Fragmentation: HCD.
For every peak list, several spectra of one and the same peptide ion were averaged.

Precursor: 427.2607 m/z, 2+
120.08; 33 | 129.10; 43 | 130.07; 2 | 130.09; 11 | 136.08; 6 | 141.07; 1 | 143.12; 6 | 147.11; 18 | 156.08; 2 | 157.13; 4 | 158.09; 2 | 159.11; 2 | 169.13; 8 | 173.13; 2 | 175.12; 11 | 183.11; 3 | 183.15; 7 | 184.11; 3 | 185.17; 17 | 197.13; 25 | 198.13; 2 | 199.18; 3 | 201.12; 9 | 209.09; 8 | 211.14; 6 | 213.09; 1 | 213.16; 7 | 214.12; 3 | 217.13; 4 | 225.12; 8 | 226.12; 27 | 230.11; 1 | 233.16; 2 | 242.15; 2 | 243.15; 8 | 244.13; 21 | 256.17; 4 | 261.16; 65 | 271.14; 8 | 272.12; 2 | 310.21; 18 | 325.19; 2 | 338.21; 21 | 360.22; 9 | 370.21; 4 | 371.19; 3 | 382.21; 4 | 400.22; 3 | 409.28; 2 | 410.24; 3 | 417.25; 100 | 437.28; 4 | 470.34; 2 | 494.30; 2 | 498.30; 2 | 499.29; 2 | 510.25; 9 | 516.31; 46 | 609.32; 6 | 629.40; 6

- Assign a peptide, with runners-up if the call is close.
    Q(pyro)LIVGVNK (prob. 99%)

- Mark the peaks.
  129.10 y1-18
130.09 y1-17
147.11 y1
185.17 int(IV-28)
197.13 a2
213.16 int(IV)
214.12 int(VN)
225.12 b2
243.15 y2-18
244.13 y2-17
256.17 int(VGV)
261.16 y2
271.14 int(GVN)
310.21 a3
338.21 b3
360.22 y3
370.21 int(VGVN)
400.22 y4-17
409.28 a4
417.25 y4
437.28 b4
494.30 b5
499.29 y5-17
516.31 y5
629.40 y6